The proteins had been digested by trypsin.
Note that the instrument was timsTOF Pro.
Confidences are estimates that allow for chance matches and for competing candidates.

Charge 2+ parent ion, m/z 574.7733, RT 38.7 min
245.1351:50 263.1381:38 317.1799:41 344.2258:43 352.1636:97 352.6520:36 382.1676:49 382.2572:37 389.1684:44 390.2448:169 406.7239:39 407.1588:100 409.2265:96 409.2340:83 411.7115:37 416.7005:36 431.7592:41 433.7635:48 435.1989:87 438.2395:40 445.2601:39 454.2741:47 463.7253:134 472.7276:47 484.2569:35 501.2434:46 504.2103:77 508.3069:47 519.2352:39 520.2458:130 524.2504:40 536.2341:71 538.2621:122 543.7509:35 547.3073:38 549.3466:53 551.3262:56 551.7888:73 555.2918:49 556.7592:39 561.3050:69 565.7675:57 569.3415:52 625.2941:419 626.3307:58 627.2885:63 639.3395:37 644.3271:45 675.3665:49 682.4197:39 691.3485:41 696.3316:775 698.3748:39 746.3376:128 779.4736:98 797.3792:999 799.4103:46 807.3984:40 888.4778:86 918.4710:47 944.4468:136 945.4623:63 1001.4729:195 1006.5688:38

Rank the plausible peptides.
FGFTASEYAR
Posterior probability: 0.99
Competing matches: -

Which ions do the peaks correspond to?
352.16: b3, 389.17: int. TASE, 435.20: b4-H2O, 463.73: y8-H2O^2, 472.73: y8^2, 501.24: y9^2, 524.25: b5, 538.26: y4, 565.77: p-H2O^2, 625.29: y5, 696.33: y6, 797.38: y7, 944.45: y8, 1001.47: y9

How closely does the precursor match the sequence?
By calculation the m/z is 574.7722, which means an error of +1.9 ppm.

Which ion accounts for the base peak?
At m/z 797.3792: y7, corresponding to the last 7 residues (TASEYAR), charge 1+.

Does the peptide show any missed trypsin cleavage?
Zero missed sites.

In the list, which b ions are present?
b3 and b5.